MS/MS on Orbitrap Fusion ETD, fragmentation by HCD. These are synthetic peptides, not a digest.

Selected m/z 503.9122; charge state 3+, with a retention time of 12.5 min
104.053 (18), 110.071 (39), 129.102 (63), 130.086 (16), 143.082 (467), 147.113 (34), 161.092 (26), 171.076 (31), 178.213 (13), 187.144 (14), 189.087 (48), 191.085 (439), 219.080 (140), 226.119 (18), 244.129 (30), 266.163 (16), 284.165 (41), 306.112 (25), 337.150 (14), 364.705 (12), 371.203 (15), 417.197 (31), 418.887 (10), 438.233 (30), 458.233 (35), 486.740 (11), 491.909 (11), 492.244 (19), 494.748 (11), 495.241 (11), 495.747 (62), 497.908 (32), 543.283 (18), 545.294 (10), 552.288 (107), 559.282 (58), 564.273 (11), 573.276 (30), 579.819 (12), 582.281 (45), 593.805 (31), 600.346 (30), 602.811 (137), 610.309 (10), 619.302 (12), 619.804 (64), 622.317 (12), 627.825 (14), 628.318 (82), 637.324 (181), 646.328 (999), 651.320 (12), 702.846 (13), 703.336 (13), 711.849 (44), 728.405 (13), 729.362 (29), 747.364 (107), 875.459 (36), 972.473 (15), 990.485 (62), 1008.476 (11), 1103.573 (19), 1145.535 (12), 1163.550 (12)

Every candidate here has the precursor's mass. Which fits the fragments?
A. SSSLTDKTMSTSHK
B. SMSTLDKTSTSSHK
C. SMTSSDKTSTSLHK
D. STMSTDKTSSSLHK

B, which is SMSTLDKTSTSSHK.

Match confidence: 99%
Fragment ions:
a2: 191.085
y12-H2O²⁺: 637.324
b2: 219.080
y11²⁺: 602.811
y10²⁺: 552.288
y7: 747.364
y1-H2O: 129.102
y9: 990.485
y9²⁺: 495.747
y5: 559.282
internal ST: 189.087
y13²⁺: 711.849
imm H: 110.071
y8: 875.459
y4: 458.233
y1: 147.113
prec-H2O³⁺: 497.908
internal STLD: 417.197
internal ST-H2O: 171.076
y11-H2O²⁺: 593.805
y8²⁺: 438.233
internal DK: 244.129
internal ST-CO: 161.092
b3: 306.112
y10: 1103.573
y10-H2O²⁺: 543.283
imm M: 104.053
y2-H2O: 266.163
y1-NH3: 130.086
y9-H2O: 972.473
y3: 371.203
y13-H2O²⁺: 702.846
y13-NH3²⁺: 703.336
y9-H2O²⁺: 486.740